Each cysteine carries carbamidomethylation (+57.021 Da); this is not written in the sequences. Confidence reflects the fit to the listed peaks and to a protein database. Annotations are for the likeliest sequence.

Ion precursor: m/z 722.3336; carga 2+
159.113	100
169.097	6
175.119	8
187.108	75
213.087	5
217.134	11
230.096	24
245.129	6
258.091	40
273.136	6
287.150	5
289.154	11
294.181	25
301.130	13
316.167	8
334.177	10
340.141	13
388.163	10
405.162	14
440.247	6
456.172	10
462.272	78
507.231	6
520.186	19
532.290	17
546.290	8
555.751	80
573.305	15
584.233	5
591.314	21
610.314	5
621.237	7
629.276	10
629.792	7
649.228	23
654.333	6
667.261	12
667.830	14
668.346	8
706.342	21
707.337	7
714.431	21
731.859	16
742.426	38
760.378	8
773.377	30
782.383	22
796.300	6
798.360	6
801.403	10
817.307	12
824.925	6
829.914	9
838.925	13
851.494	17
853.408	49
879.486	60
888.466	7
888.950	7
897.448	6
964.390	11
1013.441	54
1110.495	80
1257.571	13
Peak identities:
y2 +FK: 294.181
y4 +PA: 462.272
y5 +E: 591.314
y6 +D: 706.342
y7 +F: 853.408
y8 +C: 1013.441
y9 +P: 1110.495
y9(2+): 555.751
y10 +F: 1257.571
b2 +SV: 187.108
b3 +F: 334.177
y5-H2O: 573.305
b2-H2O: 169.097
b3-H2O: 316.167
b8-H2O: 964.390
a2: 159.113
internal FP-CO: 217.134
internal PC-CO: 230.096
internal FP: 245.129
internal PC: 258.091
internal FPC: 405.162
internal PCFD: 520.186
internal PCFDE: 649.228
Suggested sequence: SVFPCFDEPAFK
Assignment confidence: very strong, 99%
Other candidates: none close
Modified residues: only the fixed ones | Monoisotopic mass: 1442.6540 Da | Precursor error: -1.0 ppm | Intensity explained: 61% | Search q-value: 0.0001 | Observed mass: 1442.653 Da | Order not fixed by the main ion series: S1-V2, P9-A10, F11-K12

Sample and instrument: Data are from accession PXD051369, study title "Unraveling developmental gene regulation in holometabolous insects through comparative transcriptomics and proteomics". The sample is from Bombyx mori. Experimental condition: material: whole animal; time: egg, freshly laid (white); stage: egg. Digest: trypsin. Instrument: Orbitrap Exploris 480 (fragmentation by HCD).